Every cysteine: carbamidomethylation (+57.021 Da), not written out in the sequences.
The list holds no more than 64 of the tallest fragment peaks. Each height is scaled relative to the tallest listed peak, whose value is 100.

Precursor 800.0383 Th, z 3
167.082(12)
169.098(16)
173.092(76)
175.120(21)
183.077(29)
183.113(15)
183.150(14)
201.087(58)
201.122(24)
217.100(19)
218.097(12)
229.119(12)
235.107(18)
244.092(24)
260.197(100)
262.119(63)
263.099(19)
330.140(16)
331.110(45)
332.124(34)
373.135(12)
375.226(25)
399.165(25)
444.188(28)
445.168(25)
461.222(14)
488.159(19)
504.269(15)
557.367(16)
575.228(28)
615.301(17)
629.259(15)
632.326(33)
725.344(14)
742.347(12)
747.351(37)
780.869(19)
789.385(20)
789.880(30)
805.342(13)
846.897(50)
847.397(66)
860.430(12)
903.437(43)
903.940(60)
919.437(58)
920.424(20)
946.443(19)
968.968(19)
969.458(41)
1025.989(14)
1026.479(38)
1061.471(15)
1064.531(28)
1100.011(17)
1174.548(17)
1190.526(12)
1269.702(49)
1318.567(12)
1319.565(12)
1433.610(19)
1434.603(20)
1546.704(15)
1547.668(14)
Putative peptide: EAFNMIDQNRDGFIDQEDLK
Conf.: confident
Modifications: none
Chemical formula: C102H156N28O37S
Theoretical neutral mass: 2397.0907 Da
Precursor mass error: +1.0 ppm
Share of listed intensity explained: 58%
Bonds covered: 14 of 19
Source protein: Myosin regulatory light chain (mlc-4, Q09510)
Observed mass: 2397.093 Da
Order taken from the database: E1-A2, N9-D11, G12-F13, L19-K20
Peak assignments:
* 260.197 = y2
* 375.226 = y3
* 504.269 = y4
* 632.326 = y5
* 747.351 = y6
* 860.430 = y7
* 1064.531 = y9
* 725.344 = y12++
* 789.385 = y13++
* 846.897 = y14++
* 903.437 = y15++
* 968.968 = y16++
* 1025.989 = y17++
* 201.087 = b2
* 615.301 = y5-NH3
* 780.869 = y13-NH3++
* 183.077 = b2-H2O
* 330.140 = b3-H2O
* 444.188 = b4-H2O
* 445.168 = b4-NH3
* 575.228 = b5-H2O
* 173.092 = a2
* 201.122 = int ID-CO
* 229.119 = int ID
* 244.092 = int DQ
* 262.119 = int FN
* 373.135 = int DQE
* 789.880 = y13++ isotope
* 847.397 = y14++ isotope
* 903.940 = y15++ isotope

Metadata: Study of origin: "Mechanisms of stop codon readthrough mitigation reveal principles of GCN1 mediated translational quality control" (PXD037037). Species in the dataset: Caenorhabditis elegans and Homo sapiens. The protein sample was treated with trypsin for digestion. Precursors were fragmented using HCD; instrument: Q Exactive HF.